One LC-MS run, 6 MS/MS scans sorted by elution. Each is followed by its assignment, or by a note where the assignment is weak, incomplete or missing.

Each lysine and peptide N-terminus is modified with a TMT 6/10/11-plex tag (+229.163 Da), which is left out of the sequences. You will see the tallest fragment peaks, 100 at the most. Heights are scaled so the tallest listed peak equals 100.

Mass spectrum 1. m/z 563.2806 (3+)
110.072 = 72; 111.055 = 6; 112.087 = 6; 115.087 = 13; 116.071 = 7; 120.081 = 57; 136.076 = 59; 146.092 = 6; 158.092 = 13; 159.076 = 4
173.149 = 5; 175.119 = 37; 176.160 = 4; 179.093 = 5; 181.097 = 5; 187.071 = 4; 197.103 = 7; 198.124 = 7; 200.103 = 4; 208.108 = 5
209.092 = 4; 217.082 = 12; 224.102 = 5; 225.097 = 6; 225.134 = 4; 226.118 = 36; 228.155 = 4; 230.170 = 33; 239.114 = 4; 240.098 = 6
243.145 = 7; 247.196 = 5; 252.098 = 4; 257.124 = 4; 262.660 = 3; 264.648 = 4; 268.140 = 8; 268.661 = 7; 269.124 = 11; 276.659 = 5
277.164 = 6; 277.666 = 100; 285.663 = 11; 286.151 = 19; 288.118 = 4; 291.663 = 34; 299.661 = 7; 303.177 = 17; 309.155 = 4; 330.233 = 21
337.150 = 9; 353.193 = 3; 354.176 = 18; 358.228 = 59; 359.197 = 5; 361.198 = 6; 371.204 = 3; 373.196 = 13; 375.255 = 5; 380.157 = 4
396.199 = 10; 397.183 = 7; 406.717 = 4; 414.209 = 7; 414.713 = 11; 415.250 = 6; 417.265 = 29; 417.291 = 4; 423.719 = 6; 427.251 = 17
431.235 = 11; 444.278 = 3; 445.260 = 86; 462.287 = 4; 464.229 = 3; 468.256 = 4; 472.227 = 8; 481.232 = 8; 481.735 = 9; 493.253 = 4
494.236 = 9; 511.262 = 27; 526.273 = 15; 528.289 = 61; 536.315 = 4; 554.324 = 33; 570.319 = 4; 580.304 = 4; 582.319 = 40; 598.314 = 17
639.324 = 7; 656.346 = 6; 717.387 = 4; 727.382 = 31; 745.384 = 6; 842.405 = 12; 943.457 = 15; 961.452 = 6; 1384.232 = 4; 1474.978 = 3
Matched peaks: y1 (175.119) | y2 (303.177) | y3 (431.235) | y4 (528.289) | y4^2+ (264.648) | y5 (656.346) | y6 (727.382) | y7 (842.405) | y8 (943.457) | b1 (358.228) | b2 (445.260) | b3 (598.314) | b3^2+ (299.661) | b4 (745.384) | b4^2+ (373.196) | b5^2+ (423.719) | b6 (961.452) | b6^2+ (481.232) | y1-NH3 (158.092) | y2-NH3 (286.151) | y3-NH3 (414.209) | y4-NH3 (511.262) | y5-NH3 (639.324) | b2-H2O (427.251) | b3-H2O (580.304) | b5-H2O^2+ (414.713) | a1 (330.233) | a2 (417.265) | a3 (570.319) | a4 (717.387) | int(DA-CO) (159.076) | int(DA) (187.071) | int(QP-CO) (198.124) | int(AQ) (200.103) | int(TD) (217.082) | int(QP) (226.118) | int(QQ) (257.124) | int(TDA) (288.118) | int(QPQ) (354.176) | imm. H (110.072) | imm. R-NH3 (112.087) | imm. F (120.081) | cleaved tag (230.170) | b6^2+ iso1 (481.735)
Peptide: QSH[Oxidation]FTDAQPQQR
Est. probability: 0.40
Other candidates: something unlisted (0.60)

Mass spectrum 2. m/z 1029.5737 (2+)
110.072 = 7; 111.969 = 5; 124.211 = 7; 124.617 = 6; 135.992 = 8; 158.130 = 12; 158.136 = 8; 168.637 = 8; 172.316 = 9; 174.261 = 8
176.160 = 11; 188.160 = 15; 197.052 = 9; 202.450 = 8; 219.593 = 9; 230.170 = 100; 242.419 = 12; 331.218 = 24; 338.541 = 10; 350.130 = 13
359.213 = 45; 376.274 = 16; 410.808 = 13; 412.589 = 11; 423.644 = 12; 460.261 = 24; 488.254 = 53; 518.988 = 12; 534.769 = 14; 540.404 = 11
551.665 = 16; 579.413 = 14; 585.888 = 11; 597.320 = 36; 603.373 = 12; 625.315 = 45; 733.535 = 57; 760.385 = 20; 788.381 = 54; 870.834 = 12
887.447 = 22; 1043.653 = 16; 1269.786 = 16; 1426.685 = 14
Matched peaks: y1 (376.274) | y2 (733.535) | y7 (1269.786) | b1 (359.213) | b2 (488.254) | b3 (625.315) | b4 (788.381) | b5 (887.447) | a1 (331.218) | a2 (460.261) | a3 (597.320) | a4 (760.385) | imm. H (110.072) | cleaved tag (230.170)
Peptide: EEHYVQHGDKK via the M+1 peak
Est. probability: 0.99
Protein's organism: Pisum sativum | Residues whose order the peaks leave open: Q6-D9

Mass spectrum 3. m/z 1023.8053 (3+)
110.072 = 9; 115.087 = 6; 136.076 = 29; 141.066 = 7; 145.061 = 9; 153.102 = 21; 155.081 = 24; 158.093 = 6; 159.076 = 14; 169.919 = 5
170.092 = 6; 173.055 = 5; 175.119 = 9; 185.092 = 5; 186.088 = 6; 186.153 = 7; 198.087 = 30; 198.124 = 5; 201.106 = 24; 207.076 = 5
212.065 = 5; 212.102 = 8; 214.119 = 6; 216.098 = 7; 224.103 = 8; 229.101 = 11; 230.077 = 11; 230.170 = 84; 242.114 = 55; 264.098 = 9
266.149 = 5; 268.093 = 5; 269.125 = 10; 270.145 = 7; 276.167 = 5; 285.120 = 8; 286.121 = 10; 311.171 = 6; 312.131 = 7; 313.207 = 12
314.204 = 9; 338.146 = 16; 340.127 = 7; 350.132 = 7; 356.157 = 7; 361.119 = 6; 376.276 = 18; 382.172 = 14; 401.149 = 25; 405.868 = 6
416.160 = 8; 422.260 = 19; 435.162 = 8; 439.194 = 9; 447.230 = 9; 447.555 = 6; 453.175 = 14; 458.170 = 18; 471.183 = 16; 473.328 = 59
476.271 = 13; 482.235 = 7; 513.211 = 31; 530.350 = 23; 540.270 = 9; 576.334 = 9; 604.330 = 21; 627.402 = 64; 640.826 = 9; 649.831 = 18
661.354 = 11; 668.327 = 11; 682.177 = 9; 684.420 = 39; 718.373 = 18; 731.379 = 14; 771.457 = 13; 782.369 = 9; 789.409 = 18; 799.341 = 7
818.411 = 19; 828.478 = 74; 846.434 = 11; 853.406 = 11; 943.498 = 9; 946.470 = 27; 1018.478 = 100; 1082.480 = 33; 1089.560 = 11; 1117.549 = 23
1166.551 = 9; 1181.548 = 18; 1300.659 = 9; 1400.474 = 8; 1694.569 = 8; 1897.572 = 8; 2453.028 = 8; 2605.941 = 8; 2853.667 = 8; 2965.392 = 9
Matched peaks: y1 (376.276) | y2 (473.328) | y3 (530.350) | y4 (627.402) | y4^2+ (314.204) | y5 (684.420) | y6 (771.457) | y7 (828.478) | y8 (943.498) | y13^2+ (649.831) | b2 (540.270) | b3 (668.327) | b5 (782.369) | b6 (853.406) | b9 (1082.480) | b10 (1181.548) | y13-H2O^2+ (640.826) | b2-CH4SO (476.271) | b3-CH4SO (604.330) | b4-CH4SO (661.354) | b5-CH4SO (718.373) | b6-CH4SO (789.409) | b7-CH4SO (846.434) | b9-CH4SO (1018.478) | b10-CH4SO (1117.549) | int(GGA) (186.088) | int(PGG) (212.102) | int(SGP-H2O) (224.103) | int(GGD) (230.077) | int(SGP) (242.114) | int(PGGG) (269.125) | int(PMG) (286.121) | int(PGGGS) (356.157) | int(MGDG) (361.119) | int(PMGD) (401.149) | int(PMGDG) (458.170) | int(PGGGSN[Deamidated]) (471.183) | imm. Y (136.076) | cleaved tag (230.170)
Peptide: M[Oxidation]YQGGAGGDVPMGDGMPGGGSN[Deamidated]GSGPGPK via the M+2 peak
Est. probability: 0.90
Residues whose order the peaks leave open: M1-Y2, G7-D9, P11-M16, P17-S21

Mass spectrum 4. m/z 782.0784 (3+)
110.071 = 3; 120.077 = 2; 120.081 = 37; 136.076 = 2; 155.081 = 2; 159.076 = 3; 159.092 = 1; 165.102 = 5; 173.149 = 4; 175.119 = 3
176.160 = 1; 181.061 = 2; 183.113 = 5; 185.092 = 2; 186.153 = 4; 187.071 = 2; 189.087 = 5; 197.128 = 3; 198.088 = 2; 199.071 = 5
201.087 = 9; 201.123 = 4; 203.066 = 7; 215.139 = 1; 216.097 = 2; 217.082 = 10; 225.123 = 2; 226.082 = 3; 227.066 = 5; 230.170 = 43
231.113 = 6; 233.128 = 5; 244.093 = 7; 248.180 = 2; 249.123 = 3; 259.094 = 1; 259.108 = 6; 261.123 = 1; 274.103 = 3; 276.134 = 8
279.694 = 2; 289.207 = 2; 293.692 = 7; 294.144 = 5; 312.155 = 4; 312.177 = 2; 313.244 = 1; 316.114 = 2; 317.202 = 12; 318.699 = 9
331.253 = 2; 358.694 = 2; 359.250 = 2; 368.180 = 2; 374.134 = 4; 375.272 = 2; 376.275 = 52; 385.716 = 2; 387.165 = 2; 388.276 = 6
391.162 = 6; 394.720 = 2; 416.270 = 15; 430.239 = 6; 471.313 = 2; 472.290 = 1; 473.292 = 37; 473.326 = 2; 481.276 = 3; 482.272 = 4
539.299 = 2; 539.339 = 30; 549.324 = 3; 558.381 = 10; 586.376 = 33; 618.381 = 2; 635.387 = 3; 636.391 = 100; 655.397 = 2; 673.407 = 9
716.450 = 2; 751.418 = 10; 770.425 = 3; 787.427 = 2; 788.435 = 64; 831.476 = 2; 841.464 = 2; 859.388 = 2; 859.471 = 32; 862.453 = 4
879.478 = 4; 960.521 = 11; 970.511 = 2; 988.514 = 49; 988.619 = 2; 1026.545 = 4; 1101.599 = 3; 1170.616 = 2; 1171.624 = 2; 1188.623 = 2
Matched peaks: y1 (376.275) | y2 (539.339) | y3 (636.391) | y3^2+ (318.699) | y4 (751.418) | y5 (879.478) | y6 (1026.545) | b1 (317.202) | b2 (416.270) | b3 (473.292) | b4 (586.376) | b5 (673.407) | b6 (788.435) | b7 (859.471) | b8 (988.514) | b9 (1101.599) | b10 (1188.623) | y1-NH3 (359.250) | y3-H2O (618.381) | y5-NH3 (862.453) | b5-H2O (655.397) | b6-H2O (770.425) | b7-H2O (841.464) | b8-H2O (970.511) | b10-H2O (1170.616) | a1 (289.207) | a2 (388.276) | a4 (558.381) | a7 (831.476) | a8 (960.521) | int(DA-CO) (159.076) | int(IS-H2O) (183.113) | int(DA) (187.071) | int(SE-CO) (189.087) | int(SE-H2O) (199.071) | int(AE) (201.087) | int(IS) (201.123) | int(SD) (203.066) | int(QD-CO) (216.097) | int(SE) (217.082) | int(PY-CO) (233.128) | int(QD) (244.093) | int(PY) (261.123) | int(SDA) (274.103) | int(FQ) (276.134) | int(DAE) (316.114) | int(FQD) (391.162) | imm. F (120.081) | imm. Y (136.076) | cleaved tag (230.170) | b10-H2O iso1 (1171.624)
Peptide: SVGISDAEISEFQDPYK via the M+1 peak
Est. probability: 0.99
Protein's organism: Pisum sativum | Residues whose order the peaks leave open: none

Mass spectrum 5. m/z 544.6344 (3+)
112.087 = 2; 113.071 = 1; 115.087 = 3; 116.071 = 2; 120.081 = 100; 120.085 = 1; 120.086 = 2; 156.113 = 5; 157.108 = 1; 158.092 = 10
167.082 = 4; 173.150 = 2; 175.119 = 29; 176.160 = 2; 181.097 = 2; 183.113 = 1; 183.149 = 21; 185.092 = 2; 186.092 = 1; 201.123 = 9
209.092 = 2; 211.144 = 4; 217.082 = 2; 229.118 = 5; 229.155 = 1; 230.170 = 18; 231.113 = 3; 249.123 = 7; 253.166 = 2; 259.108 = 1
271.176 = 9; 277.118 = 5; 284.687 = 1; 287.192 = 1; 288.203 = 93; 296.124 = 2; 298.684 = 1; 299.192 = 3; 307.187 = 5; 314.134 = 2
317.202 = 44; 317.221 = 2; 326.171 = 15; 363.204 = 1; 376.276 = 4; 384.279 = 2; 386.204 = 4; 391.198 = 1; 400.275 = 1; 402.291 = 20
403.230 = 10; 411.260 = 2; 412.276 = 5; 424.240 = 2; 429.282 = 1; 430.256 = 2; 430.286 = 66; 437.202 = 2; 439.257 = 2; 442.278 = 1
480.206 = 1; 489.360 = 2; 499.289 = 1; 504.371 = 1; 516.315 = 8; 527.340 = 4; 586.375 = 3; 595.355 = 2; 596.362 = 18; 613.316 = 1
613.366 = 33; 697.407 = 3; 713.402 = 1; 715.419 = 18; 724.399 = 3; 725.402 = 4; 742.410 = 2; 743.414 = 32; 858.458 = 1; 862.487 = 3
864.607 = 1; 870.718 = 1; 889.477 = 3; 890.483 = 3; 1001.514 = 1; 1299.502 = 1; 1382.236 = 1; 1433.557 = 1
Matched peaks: y1 (175.119) | y2 (288.203) | y3 (403.230) | y4 (516.315) | y5 (613.366) | y5^2+ (307.187) | y6 (742.410) | y7 (889.477) | b1 (317.202) | b2 (430.286) | b3 (527.340) | b5 (743.414) | b6 (890.483) | y1-H2O (157.108) | y1-NH3 (158.092) | y2-NH3 (271.176) | y3-NH3 (386.204) | y4-NH3 (499.289) | y6-H2O (724.399) | b2-H2O (412.276) | b4-H2O (596.362) | b5-H2O (725.402) | b7-H2O (1001.514) | a2 (402.291) | a5 (715.419) | a6 (862.487) | int(PS-H2O) (167.082) | int(LP-CO) (183.149) | int(PS) (185.092) | int(IN[Deamidated]-CO) (201.123) | int(LP) (211.144) | int(SE) (217.082) | int(IN[Deamidated]) (229.118) | int(EF-CO) (249.123) | int(EF-H2O) (259.108) | int(EF) (277.118) | int(PSE-H2O) (296.124) | int(PSE) (314.134) | int(PIN[Deamidated]) (326.171) | int(PIN[Deamidated]L) (439.257) | imm. R-NH3 (112.087) | imm. F (120.081) | cleaved tag (230.170)
Peptide: SLPSEFEPIN[Deamidated]LR
Est. probability: 0.99
Residues whose order the peaks leave open: S4-E5

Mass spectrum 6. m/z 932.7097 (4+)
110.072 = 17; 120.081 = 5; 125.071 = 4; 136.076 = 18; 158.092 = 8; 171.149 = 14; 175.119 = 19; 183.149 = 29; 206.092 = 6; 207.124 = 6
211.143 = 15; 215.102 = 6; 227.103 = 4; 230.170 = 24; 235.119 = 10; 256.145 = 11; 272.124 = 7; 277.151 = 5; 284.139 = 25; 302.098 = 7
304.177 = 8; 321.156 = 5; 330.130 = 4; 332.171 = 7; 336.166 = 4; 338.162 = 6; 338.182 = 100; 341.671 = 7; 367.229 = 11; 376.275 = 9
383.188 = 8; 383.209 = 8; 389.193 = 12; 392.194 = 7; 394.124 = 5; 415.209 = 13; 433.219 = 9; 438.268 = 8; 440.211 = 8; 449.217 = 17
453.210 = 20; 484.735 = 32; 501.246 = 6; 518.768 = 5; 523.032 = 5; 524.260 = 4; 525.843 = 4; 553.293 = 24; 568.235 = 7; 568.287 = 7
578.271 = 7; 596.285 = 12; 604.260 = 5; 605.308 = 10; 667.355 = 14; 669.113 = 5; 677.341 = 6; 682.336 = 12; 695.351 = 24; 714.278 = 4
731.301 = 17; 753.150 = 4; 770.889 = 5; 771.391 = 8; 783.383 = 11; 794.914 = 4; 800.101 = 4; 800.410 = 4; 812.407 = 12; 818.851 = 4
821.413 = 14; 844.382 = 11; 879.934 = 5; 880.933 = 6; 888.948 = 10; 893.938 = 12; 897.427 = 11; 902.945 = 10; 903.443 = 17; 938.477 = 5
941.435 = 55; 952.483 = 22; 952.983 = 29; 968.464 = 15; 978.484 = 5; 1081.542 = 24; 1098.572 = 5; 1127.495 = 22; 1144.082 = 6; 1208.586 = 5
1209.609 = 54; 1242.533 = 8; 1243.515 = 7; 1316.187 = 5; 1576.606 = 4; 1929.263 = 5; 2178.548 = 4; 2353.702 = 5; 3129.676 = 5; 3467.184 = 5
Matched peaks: y1 (175.119) | y2 (338.182) | y3 (453.210) | y4 (568.235) | y5 (731.301) | y6 (844.382) | y7 (941.435) | y9 (1127.495) | y10 (1242.533) | b1 (367.229) | b2 (438.268) | b3 (553.293) | b3^2+ (277.151) | b4 (682.336) | b4^2+ (341.671) | b5 (783.383) | b5^2+ (392.194) | b6 (897.427) | b6^2+ (449.217) | b7 (968.464) | b7^2+ (484.735) | b8 (1081.542) | b9 (1209.609) | b9^2+ (605.308) | b12^2+ (770.889) | b13^2+ (821.413) | b14^2+ (902.945) | b15^2+ (952.483) | y1-NH3 (158.092) | y2-NH3 (321.156) | y5-NH3 (714.278) | b5-H2O^2+ (383.188) | b6-H2O^2+ (440.211) | b13-H2O^2+ (812.407) | b14-H2O^2+ (893.938) | int(PL-CO) (183.149) | int(PH-CO) (207.124) | int(PL) (211.143) | int(VD) (215.102) | int(EP) (227.103) | int(PH) (235.119) | int(PW-CO) (256.145) | int(VDG) (272.124) | int(PW) (284.139) | int(DGE) (302.098) | int(PPH) (332.171) | int(PHT) (336.166) | int(VPW) (383.209) | int(YDD) (394.124) | int(PPHT) (433.219) | int(HTYV) (501.246) | int(PPHTY) (596.285) | int(PLYDD) (604.260) | int(PPHTYV) (695.351) | imm. H (110.072) | imm. Y (136.076) | cleaved tag (230.170) | b12^2+ iso1 (771.391) | b14^2+ iso1 (903.443) | b15^2+ iso1 (952.983)
Peptide: HADETNALQPPHTYVPWVVVDGEPLYDDYR via the M+2 peak
Est. probability: 0.99
Protein's organism: Pisum sativum | Residues whose order the peaks leave open: P10-H12, P16-V20, G22-E23

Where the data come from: Sample source (organism): Lathyrus oleraceus subsp. oleraceus. Sample details: material: seed protein isolate. The protease used was trypsin. The measurements used Q Exactive as the mass spectrometer and HCD for fragmentation.